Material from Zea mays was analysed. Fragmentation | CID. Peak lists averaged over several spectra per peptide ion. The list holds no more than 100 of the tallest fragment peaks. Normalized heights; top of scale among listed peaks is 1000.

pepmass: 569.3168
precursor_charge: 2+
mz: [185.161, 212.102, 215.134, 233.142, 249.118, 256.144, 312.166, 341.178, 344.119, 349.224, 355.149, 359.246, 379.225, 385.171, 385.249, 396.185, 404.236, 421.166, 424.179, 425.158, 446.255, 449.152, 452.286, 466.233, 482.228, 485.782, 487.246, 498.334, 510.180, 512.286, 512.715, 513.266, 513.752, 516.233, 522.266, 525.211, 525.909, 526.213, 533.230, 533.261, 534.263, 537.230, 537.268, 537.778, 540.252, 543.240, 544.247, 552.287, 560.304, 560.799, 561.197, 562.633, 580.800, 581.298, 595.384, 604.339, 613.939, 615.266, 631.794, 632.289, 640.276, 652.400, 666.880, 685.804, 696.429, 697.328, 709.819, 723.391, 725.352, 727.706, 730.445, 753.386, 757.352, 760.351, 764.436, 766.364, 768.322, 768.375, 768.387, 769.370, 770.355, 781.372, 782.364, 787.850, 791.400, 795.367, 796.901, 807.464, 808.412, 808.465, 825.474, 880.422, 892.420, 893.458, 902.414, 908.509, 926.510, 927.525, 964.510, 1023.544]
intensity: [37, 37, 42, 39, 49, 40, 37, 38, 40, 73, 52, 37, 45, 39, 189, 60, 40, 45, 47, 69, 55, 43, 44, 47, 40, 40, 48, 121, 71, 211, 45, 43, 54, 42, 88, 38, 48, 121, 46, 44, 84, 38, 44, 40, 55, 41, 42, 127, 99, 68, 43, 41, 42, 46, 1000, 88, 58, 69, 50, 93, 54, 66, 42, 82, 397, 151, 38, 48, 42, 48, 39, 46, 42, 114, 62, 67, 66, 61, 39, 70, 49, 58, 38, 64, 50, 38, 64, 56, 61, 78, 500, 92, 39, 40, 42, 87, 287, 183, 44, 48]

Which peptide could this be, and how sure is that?
NPTETPIPLR
Est. probability: 99%

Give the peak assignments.
b(2) = 212.102 | y(3) = 385.249 | y(7)-H2O++ = 404.236 | b(4)-H2O = 424.179 | b(4)-NH3 = 425.158 | y(4) = 498.334 | y(9)++ = 512.286 | b(5)-H2O = 525.211 | b(5)-NH3 = 526.213 | b(5) = 543.240 | parent-H2O++ = 560.304 | parent-NH3++ = 560.799 | y(5) = 595.384 | b(6) = 640.276 | y(6) = 696.429 | b(7) = 753.386 | y(7)-H2O = 807.464 | y(7)-NH3 = 808.465 | y(7) = 825.474 | y(8)-H2O = 908.509 | y(8) = 926.510 | y(8) isotope = 927.525 | y(9) = 1023.544

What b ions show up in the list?
b2, b5, b6 and b7.

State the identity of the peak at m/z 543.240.
m/z 543.240 is due to b(5), that is, the first 5 residues (NPTET), charge 1+.

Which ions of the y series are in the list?
y3, y4, y5, y6, y7, y8 and y9.